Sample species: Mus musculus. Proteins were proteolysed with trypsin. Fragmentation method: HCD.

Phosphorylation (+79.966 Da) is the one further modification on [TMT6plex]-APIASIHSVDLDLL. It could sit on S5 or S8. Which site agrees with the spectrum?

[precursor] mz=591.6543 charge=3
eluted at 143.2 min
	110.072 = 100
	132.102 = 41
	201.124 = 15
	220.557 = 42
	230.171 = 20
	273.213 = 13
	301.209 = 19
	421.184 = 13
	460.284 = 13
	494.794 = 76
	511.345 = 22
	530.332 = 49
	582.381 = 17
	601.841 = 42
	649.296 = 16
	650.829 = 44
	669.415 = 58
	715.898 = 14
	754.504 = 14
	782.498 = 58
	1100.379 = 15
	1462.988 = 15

Site = S8; peptide = [TMT6plex]-APIASIHS[Phospho]VDLDLL. Localization to S8 is in line with b7^2+ at 460.284, b5 at 669.415 and b6 at 782.498; localization to S5 is not.

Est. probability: 0.99
Ions assigned:
m/z 110.072: H immonium
m/z 494.794: b8-H3PO4^2+
m/z 669.415: b5
m/z 782.498: b6
m/z 650.829: b10^2+
m/z 601.841: b10-H3PO4^2+
m/z 132.102: y1
m/z 511.345: b3
m/z 230.171: whole tag
m/z 301.209: b1
m/z 582.381: b4
m/z 201.124: int(SI)
m/z 754.504: a6
m/z 715.898: b12-H3PO4^2+
m/z 273.213: a1
m/z 460.284: b7^2+